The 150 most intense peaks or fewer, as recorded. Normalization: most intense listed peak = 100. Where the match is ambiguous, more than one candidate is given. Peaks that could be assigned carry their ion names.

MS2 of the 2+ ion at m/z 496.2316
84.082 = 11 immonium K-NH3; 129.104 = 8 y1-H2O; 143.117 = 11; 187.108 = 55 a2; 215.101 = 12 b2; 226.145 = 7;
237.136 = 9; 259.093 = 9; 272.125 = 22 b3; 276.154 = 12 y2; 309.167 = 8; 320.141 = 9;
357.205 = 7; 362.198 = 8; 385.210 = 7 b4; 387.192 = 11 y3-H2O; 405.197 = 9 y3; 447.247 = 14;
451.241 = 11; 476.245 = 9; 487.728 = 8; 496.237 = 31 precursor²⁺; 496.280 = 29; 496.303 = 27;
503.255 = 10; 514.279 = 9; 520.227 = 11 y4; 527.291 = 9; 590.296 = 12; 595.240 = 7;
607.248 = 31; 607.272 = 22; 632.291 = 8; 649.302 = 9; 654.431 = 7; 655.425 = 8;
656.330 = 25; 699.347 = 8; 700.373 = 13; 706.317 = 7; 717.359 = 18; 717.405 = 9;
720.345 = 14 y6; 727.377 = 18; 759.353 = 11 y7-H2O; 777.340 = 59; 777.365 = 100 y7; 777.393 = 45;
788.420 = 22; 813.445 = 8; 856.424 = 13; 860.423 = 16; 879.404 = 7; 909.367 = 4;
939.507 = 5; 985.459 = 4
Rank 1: DVGLSDEEK
Match confidence: almost certain
Other possibilities: none found
Modified residues: none
Formula: C40H66N10O19
Share of listed intensity explained: 35%
Bonds covered: 6 of 8
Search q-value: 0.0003
Precursor neutral mass: 990.449 Da
Order taken from the database: D1-V2, E8-K9

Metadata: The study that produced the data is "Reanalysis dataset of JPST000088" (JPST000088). This one is from Homo sapiens. Cleavage enzyme: trypsin. Run on TripleTOF 5600.